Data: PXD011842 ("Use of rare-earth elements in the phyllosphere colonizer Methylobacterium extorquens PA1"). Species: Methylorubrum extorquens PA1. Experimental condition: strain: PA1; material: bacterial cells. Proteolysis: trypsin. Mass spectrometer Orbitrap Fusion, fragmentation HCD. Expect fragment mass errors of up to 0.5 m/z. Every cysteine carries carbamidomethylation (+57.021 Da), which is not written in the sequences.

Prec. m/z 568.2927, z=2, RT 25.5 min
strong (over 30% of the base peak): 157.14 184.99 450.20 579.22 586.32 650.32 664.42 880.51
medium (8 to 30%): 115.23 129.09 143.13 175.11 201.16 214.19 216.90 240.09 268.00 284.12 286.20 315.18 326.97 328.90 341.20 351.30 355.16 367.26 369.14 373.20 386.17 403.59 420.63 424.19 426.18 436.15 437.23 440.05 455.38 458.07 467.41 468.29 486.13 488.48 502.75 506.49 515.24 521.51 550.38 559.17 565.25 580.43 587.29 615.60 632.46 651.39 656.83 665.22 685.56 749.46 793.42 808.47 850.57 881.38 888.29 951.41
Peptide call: IATTVAEAM(+15.99)GR
Confidence: 0.99
Other possibilities: nothing close
Modifications: oxidation on M9
Formula: C46H82N14O17S
Error: +0.5 ppm
Matched intensity: 33%
Cleavages seen: 7 of 10
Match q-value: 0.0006
Observed mass: 1134.571 Da
Order not shown by the fragments: I1-A2, A8-G10
Peaks accounted for:
a2: 157.14
y1: 175.11
b2: 184.99
b3: 286.20
b4-H2O: 369.14
y4: 450.20
prec-H2O^2: 559.17
y5: 579.22
y6: 650.32
y6 13C: 651.39
y7: 749.46
y9: 951.41